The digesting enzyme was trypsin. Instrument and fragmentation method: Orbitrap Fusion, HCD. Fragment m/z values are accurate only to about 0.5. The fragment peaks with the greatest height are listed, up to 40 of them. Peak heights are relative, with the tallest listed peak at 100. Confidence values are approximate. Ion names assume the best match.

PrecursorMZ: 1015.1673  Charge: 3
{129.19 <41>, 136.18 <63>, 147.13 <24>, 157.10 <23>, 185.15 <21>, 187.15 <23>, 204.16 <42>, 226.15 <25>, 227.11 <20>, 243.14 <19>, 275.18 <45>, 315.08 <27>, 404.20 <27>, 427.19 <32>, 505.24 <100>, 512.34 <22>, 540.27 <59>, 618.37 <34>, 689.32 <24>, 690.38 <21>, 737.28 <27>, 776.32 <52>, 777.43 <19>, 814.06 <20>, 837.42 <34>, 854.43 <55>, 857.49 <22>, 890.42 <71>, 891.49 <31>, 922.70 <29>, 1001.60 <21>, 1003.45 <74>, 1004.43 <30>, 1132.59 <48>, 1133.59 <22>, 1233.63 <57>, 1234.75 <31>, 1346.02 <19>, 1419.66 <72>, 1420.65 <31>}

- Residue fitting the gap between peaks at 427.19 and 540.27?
  Between the peaks lies a gap of 113.08, matching leucine or isoleucine (L/I), for which the residue mass is 113.08.

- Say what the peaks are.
  147.13 y1; 204.16 y2; 275.18 y3; 404.20 y4; 505.24 y5; 618.37 y6; 689.32 y7; 776.32 y8; 890.42 y9; 1003.45 y10; 1132.59 y11; 1233.63 y12; 1419.66 y14; 185.15 b2; 427.19 b4; 540.27 b5; 854.43 b8; 1001.60 b9; 187.15 y2-NH3; 737.28 b7-H2O; 837.42 b8-NH3; 157.10 a2; 512.34 a5; 136.18 Y immonium; 777.43 y8 13C; 891.49 y9 13C; 1004.43 y10 13C; 1133.59 y11 13C; 1234.75 y12 13C

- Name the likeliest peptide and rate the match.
  #1 ALQNLSQVFSTSGYQGETELNSAITEAGK (near certain)

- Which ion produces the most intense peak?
  m/z 505.24 represents y5, namely the last 5 residues (TEAGK), charge 1+.